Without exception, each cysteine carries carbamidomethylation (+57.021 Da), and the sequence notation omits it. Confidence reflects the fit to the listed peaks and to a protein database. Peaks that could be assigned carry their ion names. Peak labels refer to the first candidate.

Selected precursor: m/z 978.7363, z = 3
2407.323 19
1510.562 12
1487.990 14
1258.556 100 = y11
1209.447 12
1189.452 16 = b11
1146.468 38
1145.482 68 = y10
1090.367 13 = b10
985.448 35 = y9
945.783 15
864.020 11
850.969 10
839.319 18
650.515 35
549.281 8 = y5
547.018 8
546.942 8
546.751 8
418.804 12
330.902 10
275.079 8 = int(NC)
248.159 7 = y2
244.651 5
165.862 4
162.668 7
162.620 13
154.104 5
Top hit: DKDEDGGEEDVNCNVICGSEYTAETK
Confidence: 90%
Precursor mass error: +1.9 ppm
Backbone bonds with an ion: 7 of 25
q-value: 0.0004
Neutral mass: 2933.187 Da
Residues whose order the peaks leave open: D1-D10, N12-V15, G18-Y21, T22-E24, T25-K26

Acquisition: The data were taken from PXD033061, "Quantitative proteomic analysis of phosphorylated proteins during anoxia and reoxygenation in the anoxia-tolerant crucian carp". Sample origin: Carassius carassius. Conditions of this sample: material: brain; extract: phosphopeptides (TiO2 enrichment). The proteins had been digested by trypsin. MS instrument: Q Exactive.